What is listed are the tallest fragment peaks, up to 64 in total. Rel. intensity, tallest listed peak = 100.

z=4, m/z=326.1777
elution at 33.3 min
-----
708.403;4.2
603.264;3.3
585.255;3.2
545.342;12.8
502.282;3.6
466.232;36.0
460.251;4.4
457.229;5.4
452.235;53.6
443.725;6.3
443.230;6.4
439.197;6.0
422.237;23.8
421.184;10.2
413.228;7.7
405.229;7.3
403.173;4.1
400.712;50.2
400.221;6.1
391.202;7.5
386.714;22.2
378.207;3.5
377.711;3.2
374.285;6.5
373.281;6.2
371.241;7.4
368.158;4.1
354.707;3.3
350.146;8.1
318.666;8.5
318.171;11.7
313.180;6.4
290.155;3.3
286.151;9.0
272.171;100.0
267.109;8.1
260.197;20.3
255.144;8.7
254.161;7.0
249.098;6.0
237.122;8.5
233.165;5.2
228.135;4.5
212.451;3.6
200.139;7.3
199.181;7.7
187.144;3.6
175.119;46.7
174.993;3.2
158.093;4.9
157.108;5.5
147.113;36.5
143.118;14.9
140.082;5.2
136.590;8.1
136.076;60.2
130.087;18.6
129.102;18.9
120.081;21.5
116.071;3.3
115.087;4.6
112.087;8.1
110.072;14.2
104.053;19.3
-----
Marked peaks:
175.119,y1 +R
272.171,y2 +P
136.590,y2 2+
371.241,y3 +V
502.282,y4 +M
460.251,y7 2+ +NRF
286.151,b2 +RE
400.712,b6 2+
466.232,b7 2+ +M
157.108,y1-H2O
158.093,y1-NH3
254.161,y2-H2O
255.144,y2-NH3
318.171,b5-H2O 2+
318.666,b5-NH3 2+
457.229,b7-H2O 2+
104.053,imm M
112.087,imm R-NH3
120.081,imm F
First choice: REPNRFMVPR, probability 99%
PTMs: none; Molecular formula: C56H92N20O14S; Calculated monoisotopic mass: 1300.6823 Da; Error: -0.4 ppm; Explained intensity: 43%; Bond coverage: 6 of 9; Source protein: Glycogen phosphorylase, muscle form (Pygm, Q9WUB3); Position in protein: 593-602; Precursor neutral mass: 1300.682 Da

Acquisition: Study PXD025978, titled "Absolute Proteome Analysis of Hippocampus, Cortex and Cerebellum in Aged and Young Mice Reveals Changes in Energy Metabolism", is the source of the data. The sample under study is from Mus musculus. The sample: strain: C57BL/10J; extract: SDS lysate, MED FASP LysC and trypsin digest. The proteins underwent trypsin digestion. The instrument was Q Exactive HF, and the fragmentation method was HCD.